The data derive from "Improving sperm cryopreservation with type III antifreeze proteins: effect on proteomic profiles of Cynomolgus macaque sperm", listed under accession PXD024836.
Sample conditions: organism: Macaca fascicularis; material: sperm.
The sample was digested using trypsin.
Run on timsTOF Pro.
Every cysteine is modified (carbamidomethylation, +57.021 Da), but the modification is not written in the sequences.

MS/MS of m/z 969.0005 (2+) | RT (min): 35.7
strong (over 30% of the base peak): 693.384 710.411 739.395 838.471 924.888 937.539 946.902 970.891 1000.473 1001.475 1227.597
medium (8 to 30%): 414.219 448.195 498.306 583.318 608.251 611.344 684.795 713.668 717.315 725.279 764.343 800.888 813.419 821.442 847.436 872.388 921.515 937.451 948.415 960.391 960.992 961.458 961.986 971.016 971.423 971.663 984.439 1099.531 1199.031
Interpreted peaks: 1000.47 (y9) | 1099.53 (y10) | 1227.60 (y12) | 611.34 (b6) | 710.41 (b7) | 838.47 (b9) | 937.54 (b10) | 693.38 (b7-NH3) | 821.44 (b9-NH3) | 1001.48 (y9+i)
Top hit: VVNIANVGAVPSGQDNINR
Estimated probability: 60%
Observed mass: 1935.986 Da